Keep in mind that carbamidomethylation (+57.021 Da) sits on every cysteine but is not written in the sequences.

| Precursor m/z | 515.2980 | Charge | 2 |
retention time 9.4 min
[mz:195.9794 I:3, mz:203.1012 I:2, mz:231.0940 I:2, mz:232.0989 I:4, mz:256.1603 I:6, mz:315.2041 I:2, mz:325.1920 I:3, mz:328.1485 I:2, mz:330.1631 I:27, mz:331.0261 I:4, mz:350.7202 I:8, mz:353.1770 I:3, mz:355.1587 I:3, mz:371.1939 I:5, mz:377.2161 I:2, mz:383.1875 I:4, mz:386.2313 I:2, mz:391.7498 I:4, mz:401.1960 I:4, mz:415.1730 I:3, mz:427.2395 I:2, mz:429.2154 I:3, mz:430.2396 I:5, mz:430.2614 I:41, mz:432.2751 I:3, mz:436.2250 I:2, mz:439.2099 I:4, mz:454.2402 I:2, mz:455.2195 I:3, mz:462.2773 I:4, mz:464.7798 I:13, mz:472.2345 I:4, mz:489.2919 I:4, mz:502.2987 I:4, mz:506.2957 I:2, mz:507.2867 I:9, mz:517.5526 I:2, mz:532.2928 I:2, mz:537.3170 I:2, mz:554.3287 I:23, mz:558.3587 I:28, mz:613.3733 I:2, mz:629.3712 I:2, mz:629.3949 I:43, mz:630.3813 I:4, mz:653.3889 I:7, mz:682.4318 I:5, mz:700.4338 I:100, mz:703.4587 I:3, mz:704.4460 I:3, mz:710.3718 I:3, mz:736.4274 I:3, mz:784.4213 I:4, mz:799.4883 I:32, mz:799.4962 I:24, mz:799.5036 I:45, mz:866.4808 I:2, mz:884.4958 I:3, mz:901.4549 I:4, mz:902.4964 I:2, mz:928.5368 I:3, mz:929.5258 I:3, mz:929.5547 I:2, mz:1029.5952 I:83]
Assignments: y7+ = 700.4338, prec+ = 1029.5952, y8+ = 799.5036, y6+ = 629.3949, y4+ = 430.2614, y5+ = 558.3587, b3+ = 330.1631, y9++ = 464.7798, y7++ = 350.7202, EVAA internal = 371.1939, y7-H2O+ = 682.4318, b5+ = 472.2345, y8-NH3++ = 391.7498, b4-H2O+ = 383.1875, b4+ = 401.1960, b8+ = 784.4213, y9+ = 928.5368, y6++ = 315.2041, a2+ = 203.1012, b2+ = 231.0940, prec-H2O++ = 506.2957
Ranked matches:
1. TEVAAKPSVK (prob. 99%)
Elemental formula: C45H80N12O15; Calculated mass: 1028.5866 Da; Share of listed intensity explained: 67%; Cleavages seen: 7 of 9; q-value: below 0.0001; Source protein: Outer membrane protein beta-barrel domain-containing protein (Fjoh_2498, A5FGZ4); Protein positions: 42-51; Species: Flavobacterium johnsoniae; Observed mass: 1028.581 Da; Residues whose order the peaks leave open: P7-S8, V9-K10

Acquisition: The analysed material came from Flavobacterium johnsoniae. The protease here was trypsin. Instrument of acquisition: timsTOF Pro.